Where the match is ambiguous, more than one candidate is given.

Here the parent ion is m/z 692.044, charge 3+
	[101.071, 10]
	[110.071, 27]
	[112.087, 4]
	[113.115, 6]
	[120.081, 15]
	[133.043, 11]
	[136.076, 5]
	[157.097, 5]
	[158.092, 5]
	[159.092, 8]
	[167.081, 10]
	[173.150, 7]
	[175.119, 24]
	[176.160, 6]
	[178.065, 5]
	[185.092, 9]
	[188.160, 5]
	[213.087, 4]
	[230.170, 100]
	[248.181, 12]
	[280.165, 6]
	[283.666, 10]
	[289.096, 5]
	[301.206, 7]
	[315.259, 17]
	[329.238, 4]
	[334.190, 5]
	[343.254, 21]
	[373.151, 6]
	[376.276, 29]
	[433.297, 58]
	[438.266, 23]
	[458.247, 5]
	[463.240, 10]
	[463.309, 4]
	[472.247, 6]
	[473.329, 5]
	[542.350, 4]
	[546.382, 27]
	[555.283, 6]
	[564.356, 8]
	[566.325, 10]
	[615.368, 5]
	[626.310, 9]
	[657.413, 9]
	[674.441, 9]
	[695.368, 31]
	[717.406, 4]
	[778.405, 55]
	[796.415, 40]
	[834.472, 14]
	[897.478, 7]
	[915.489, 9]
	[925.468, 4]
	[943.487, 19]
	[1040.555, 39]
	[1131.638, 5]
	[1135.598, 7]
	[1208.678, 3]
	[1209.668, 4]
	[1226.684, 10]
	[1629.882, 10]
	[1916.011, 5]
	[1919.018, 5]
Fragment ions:
* 376.276 = y1 +K[TMT6plex]
* 433.297 = y2 +G
* 546.382 = y3 +L
* 674.441 = y4 +Q
* 834.472 = y5 +C[Carbamidomethyl]
* 1131.638 = y8 +PSL
* 301.206 = b1 +[TMT6plex]-A
* 438.266 = b2 +H
* 566.325 = b3 +Q
* 283.666 = b3(2+)
* 695.368 = b4 +E
* 796.415 = b5 +T
* 943.487 = b6 +F
* 472.247 = b6(2+)
* 657.413 = y4-17
* 778.405 = b5-18
* 925.468 = b6-18
* 463.240 = b6-18(2+)
* 555.283 = b8-18(2+)
* 915.489 = a6
* 157.097 = internal PS-28
* 167.081 = internal PS-18
* 185.092 = internal PS
* 289.096 = internal C[Carbamidomethyl]Q
* 101.071 = imm. Q
* 110.071 = imm. H
* 120.081 = imm. F
* 133.043 = imm. C(cam)
* 230.170 = intact tag
Hits:
1. [TMT6plex]-AHQETFPSLC[Carbamidomethyl]QLGK[TMT6plex] | 99%
Theoretical neutral mass: 2073.1083 Da; Matched intensity: 67%; Bond coverage: 11 of 13; Measured neutral mass: 2073.110 Da

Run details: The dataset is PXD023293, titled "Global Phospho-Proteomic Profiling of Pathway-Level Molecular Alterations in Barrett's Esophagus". Species: Homo sapiens. The sample: material: esophageal biopsy; multiplexed: Barrett's esophagus, paired adjacent normal and non-Barrett's control biopsies. Digestion protease: trypsin. Acquisition was done on Q Exactive HF-X. Processing: isotope clusters collapsed and converted to charge 1; other peaks left as measured.